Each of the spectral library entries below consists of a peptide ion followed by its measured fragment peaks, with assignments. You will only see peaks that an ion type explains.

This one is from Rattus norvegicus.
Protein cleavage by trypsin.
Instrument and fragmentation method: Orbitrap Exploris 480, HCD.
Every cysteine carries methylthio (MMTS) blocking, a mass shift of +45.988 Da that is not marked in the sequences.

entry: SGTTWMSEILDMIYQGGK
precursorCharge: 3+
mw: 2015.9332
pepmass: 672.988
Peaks
129.102 16% y1-H2O, 136.076 40% Y immonium,
147.114 11% y1, 159.092 12% W immonium,
261.156 41% y3, 329.146 15% b4-H2O,
330.164 10% int(SEI), 360.159 13% int(LDM),
372.193 10% y4-NH3, 389.216 21% y4,
515.231 14% b5-H2O, 552.278 100% y5,
646.268 14% b6-H2O, 665.364 65% y6,
796.403 45% y7, 862.341 35% b8-H2O,
880.346 21% b8, 911.426 92% y8,
975.434 14% b9-H2O, 993.433 15% b9,
1024.516 36% y9, 1221.551 11% b11
Match confidence: 0.99

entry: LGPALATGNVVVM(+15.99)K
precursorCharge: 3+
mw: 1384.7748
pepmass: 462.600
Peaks
129.102 59% y1-H2O, 130.086 24% y1-NH3,
143.118 35% a2, 147.113 63% y1,
171.112 27% b2, 226.118 32% int(GPA),
230.150 18% y2-CH4SO, 294.147 54% y2,
311.209 22% a4, 329.217 26% y3-CH4SO,
339.202 28% b4, 346.180 15% int(VVM(+15.99)),
393.217 85% y3, 424.289 18% a5,
428.288 33% y4-CH4SO, 452.289 26% b5,
492.285 100% y4, 523.325 21% b6,
591.354 27% y5, 762.424 22% y7,
778.413 24% b9-NH3
Match confidence: 0.99

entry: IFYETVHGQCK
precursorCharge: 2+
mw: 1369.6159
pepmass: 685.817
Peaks
110.071 10% H immonium, 120.081 47% F immonium,
129.102 9% y1-H2O, 130.087 4% y1-NH3,
136.076 28% Y immonium, 147.113 11% y1,
233.165 99% a2, 261.160 54% b2,
265.119 7% int(YE-CO), 283.144 19% int(FY-CO),
293.113 9% int(YE), 296.110 12% y2,
311.139 8% int(FY), 409.686 6% y7++,
424.225 6% b3, 474.207 6% y8++,
481.190 33% y4, 555.739 40% y9++,
618.248 46% y5, 629.274 36% y10++,
636.306 6% b5-H2O, 717.318 19% y6,
800.357 4% y7-H2O, 801.335 5% y7-NH3,
818.365 45% y7, 929.400 7% y8-H2O,
947.406 50% y8, 1092.465 7% y9-H2O,
1110.470 100% y9, 1257.541 21% y10
Match confidence: 0.99

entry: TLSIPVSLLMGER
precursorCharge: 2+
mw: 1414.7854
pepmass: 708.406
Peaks
175.119 8% y1, 187.144 28% a2,
215.139 24% b2, 280.166 5% int(SIP-H2O),
284.160 39% b3-H2O, 298.176 46% int(SIP),
302.171 19% b3, 397.244 9% b4-H2O,
411.262 20% int(LSIP), 501.276 11% y9++,
805.426 11% y7, 904.501 4% y8,
1001.544 100% y9, 1201.665 18% y11
Match confidence: 0.99

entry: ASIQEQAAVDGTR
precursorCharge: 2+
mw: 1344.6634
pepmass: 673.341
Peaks
159.077 13% b2, 175.118 24% y1,
242.149 24% int(AAV), 254.151 37% b3-H2O,
333.187 46% y3, 448.216 34% y4,
528.756 32% y10-H2O++, 547.284 27% y5,
618.321 46% y6, 689.356 73% y7,
817.416 58% y8, 946.460 100% y9,
1057.494 26% y10-NH3, 1074.516 55% y10
Match confidence: 0.99

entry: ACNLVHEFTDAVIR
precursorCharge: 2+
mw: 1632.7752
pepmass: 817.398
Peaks
110.071 17% H immonium, 120.080 3% F immonium,
175.119 13% y1, 193.046 3% a2,
200.140 4% int(NL-CO), 221.040 4% b2,
228.136 4% int(NL), 237.134 3% int(VH),
267.108 4% int(HE), 288.202 3% y2,
335.084 42% b3, 420.174 16% a4,
448.168 31% b4, 458.309 19% y4,
519.241 6% a5, 530.207 4% b5-NH3,
544.280 38% y9++, 547.237 9% b5,
573.332 3% y5, 593.815 8% y10++,
650.358 4% y11++, 656.298 4% a6,
674.388 7% y6, 684.293 12% b6,
707.375 7% y12++, 781.880 5% y13++,
808.388 7% parent-H2O++, 808.887 10% parent-NH3++,
813.339 11% b7, 821.451 28% y7,
932.475 3% y8-H2O, 950.494 38% y8,
960.412 4% b8, 1087.553 100% y9,
1176.480 7% b10, 1186.622 29% y10,
1247.514 3% b11, 1299.706 3% y11,
1346.588 4% b12
Match confidence: 0.99